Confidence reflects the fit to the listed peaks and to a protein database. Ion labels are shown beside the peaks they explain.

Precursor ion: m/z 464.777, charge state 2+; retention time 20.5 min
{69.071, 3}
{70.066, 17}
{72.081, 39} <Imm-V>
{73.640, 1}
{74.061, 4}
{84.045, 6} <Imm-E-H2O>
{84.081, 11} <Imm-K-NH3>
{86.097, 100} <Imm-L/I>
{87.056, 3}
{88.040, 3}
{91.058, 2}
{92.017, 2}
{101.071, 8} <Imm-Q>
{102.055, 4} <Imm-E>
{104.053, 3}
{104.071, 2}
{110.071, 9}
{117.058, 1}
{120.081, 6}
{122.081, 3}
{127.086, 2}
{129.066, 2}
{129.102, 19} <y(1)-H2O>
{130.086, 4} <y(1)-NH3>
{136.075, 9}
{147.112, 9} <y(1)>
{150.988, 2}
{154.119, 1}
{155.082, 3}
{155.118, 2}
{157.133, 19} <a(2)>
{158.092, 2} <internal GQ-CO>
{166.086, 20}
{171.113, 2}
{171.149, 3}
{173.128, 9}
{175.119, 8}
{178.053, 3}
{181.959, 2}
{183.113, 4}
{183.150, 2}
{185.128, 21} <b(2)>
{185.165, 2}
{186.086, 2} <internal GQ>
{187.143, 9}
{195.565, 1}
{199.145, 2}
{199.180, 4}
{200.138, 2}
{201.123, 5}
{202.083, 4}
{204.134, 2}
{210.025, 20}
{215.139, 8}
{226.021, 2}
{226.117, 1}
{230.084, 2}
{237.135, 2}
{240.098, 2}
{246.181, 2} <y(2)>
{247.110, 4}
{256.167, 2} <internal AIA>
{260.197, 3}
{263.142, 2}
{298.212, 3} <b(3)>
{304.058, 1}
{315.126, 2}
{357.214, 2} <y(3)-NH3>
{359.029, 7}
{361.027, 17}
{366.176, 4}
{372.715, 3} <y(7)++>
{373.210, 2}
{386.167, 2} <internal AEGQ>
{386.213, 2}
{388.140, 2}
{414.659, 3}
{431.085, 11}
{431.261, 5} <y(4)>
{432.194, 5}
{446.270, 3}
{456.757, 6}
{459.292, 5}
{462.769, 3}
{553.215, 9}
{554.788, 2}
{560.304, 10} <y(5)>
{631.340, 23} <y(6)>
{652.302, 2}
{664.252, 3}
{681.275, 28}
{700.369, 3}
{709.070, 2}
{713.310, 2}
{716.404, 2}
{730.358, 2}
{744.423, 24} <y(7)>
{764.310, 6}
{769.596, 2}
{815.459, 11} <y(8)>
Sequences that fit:
- IAIAEGQVK | confident, 99%
PTMs: none
Monoisotopic mass: 927.5389 Da
Share of listed intensity explained: 49%

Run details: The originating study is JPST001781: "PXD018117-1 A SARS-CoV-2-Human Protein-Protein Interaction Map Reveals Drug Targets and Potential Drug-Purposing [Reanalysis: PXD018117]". Tagged SARS-CoV-2 proteins expressed in human cells, affinity purified with interacting host proteins, digested and analysed by LC-MS/MS on a Q Exactive Plus; results processed with MaxQuant. For digestion, trypsin was used. Spectrometer: Q Exactive Plus.